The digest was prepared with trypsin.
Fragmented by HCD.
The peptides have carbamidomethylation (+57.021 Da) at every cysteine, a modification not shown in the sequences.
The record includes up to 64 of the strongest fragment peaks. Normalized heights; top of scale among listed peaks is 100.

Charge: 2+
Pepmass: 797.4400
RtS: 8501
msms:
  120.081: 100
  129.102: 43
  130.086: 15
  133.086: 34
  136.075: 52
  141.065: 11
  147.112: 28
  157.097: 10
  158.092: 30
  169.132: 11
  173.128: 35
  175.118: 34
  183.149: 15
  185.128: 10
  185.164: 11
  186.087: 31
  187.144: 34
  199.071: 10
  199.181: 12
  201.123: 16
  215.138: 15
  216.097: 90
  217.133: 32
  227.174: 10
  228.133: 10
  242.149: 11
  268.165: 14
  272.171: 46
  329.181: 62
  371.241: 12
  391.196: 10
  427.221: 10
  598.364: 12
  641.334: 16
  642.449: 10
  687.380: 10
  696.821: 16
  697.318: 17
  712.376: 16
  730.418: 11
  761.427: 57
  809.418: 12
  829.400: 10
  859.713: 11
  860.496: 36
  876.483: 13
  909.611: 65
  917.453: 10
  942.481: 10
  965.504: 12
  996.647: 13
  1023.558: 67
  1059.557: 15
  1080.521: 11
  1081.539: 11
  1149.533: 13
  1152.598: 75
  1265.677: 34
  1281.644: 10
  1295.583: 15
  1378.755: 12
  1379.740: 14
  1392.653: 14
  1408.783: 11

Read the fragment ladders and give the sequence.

Neutral mass 1592.865 Da (precursor m/z 797.4400, 2+).

y ladder, starting at 19.018 for water plus a proton, read from the C-terminus:
y1 175.118: +156.100 = R
y2 272.171: +97.053 = P
y3 371.241: +99.070 = V
y5 598.364: +227.123 = possibly A + R, or L/I + N, or Q + V
y6 761.427: +163.063 = Y
y7 860.496: +99.069 = V
y8 1023.558: +163.062 = Y
y9 1152.598: +129.040 = a mass that would fit E
y10 1265.677: +113.079 = L/I
Last y -> MH+ (whole peptide): 328.20 = a gap (residues unknown)

b ladder, starting at 1.007 for a proton, read from the N-terminus:
b2 216.097: +215.090 = possibly N + T, or Q + S
b3 329.181: +113.084 = L/I

Combined: <215.090>LL<129.040>YVY<227.123>VPR. These steps give only the mass of each gap. Mass does not tell L from I, so L stands for either.

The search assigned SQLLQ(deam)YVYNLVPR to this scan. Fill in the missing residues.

Gap 215.090 -> SQ (215.091)
Gap 129.040 -> Q(deam) (129.043)
Gap 227.123 -> NL (227.127)
Its calculated mass is 1592.856 Da, and the precursor gives 1592.865.

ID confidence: fairly high, 90%
Interpreted peaks: imm Y at 136.075 | y1-NH3 at 158.092 | y1 at 175.118 | b2-NH3 at 199.071 | internal LL-CO at 199.181 | b2 at 216.097 | internal LL at 227.174 | internal NL at 228.133 | internal QL at 242.149 | y2 at 272.171 | b3 at 329.181 | y3 at 371.241 | internal YNL at 391.196 | y5 at 598.364 | y6 at 761.427 | y7 at 860.496 | y8 at 1023.558 | y9 at 1152.598 | y10 at 1265.677